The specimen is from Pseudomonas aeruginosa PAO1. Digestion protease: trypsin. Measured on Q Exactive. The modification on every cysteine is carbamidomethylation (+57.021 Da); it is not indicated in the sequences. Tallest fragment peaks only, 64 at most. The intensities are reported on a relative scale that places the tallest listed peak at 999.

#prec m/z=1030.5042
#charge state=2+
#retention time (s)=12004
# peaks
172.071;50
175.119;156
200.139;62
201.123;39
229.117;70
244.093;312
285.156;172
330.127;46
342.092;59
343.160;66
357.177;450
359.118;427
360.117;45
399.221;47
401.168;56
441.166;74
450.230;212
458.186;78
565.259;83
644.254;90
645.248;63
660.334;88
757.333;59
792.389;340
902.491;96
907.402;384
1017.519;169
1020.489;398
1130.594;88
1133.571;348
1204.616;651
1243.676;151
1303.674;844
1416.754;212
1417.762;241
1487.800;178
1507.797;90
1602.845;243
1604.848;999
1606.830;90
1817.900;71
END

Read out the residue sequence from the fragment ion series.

The precursor ion (m/z 1030.5042, charge 2+) has a neutral mass of 2058.994 Da.

y series from the C-terminal end, starting value H2O + H+ (19.018):
y1 175.119: +156.101 = R
y? 450.230: +275.111 = possibly F + Q, or K + M(+15.99), or M(+15.99) + Q
y? 565.259: +115.029 = D
y? 792.389: +227.130 = possibly A + R, or L/I + N, or Q + V
y? 907.402: +115.013 = D
y? 1020.489: +113.087 = L/I
y? 1133.571: +113.082 = L/I
y? 1204.616: +71.045 = A
y? 1303.674: +99.058 = V
y? 1416.754: +113.080 = L/I
y? 1487.800: +71.046 = A
y? 1602.845: +115.045 = D
MH+ exceeds the last y ion by 457.16, corresponding to residues left unassigned

b ions, from the N-terminus, starting at a proton (1.007):
b2 244.093: +243.086 = possibly D + Q, or E + N, or G + W
b3 359.118: +115.025 = D
b4 458.186: +99.068 = V
b? 644.254: +186.068 = possibly W, or A + D, or E + G
b? 757.333: +113.079 = L/I

So far the sequence reads {243.086}DVDALVALLD{227.130}D{275.111}R, with masses in place of the unread parts. Each L may be isoleucine.

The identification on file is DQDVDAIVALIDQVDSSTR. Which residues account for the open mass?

The gap of 243.086 is DQ, calculated 243.086.
The gap of 227.130 is QV, calculated 227.127.
The gap of 275.111 is SST, calculated 275.112.
Calculated mass 2059.007 Da; observed 2058.994 Da.

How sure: fairly high, 90%
Fragment ions:
175.119,y1
201.123,int ID-28
229.117,int ID
244.093,b2
330.127,int DVD
342.092,b3-17
343.160,int QDV
357.177,int IDQ
359.118,b3
399.221,int VDAI
401.168,int DVDA
441.166,b4-17
450.230,y4
458.186,b4
565.259,y5
644.254,b6
757.333,b7
792.389,y7
907.402,y8
1020.489,y9
1133.571,y10
1204.616,y11
1303.674,y12
1416.754,y13
1417.762,y13 M+1
1487.800,y14
1602.845,y15